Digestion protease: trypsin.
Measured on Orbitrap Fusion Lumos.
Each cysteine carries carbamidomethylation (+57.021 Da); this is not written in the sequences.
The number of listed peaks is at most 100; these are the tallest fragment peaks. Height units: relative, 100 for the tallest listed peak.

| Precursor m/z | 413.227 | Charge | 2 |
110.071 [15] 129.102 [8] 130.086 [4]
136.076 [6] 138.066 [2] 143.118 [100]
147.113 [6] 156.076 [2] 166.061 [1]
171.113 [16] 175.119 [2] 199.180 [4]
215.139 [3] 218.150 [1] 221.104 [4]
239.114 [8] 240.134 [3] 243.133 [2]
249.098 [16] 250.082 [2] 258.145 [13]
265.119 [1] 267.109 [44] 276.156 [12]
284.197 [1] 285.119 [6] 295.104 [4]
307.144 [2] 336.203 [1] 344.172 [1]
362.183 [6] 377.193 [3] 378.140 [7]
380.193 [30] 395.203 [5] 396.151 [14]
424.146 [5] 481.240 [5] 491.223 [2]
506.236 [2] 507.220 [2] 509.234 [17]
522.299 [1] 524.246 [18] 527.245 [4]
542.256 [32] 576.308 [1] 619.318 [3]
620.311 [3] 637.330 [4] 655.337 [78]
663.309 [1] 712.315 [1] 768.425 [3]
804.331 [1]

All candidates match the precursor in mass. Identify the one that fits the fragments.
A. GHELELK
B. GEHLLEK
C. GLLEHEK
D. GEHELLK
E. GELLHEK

Final answer: C, GLLEHEK. The matched b and y ions number 2 for A, 3 for B, 7 for C, 2 for D and 3 for E.

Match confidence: almost certain, 99%
Fragment assignments:
147.113 → y1
276.156 → y2
542.256 → y4
655.337 → y5
768.425 → y6
171.113 → b2
284.197 → b3
129.102 → y1-H2O
130.086 → y1-NH3
258.145 → y2-H2O
395.203 → y3-H2O
524.246 → y4-H2O
637.330 → y5-H2O
143.118 → a2
215.139 → internal LE-CO
239.114 → internal EH-CO
243.133 → internal LE
249.098 → internal EH-H2O
267.109 → internal EH
362.183 → internal LEH-H2O
378.140 → internal EHE-H2O
380.193 → internal LEH
396.151 → internal EHE
509.234 → internal LEHE
110.071 → Imm-H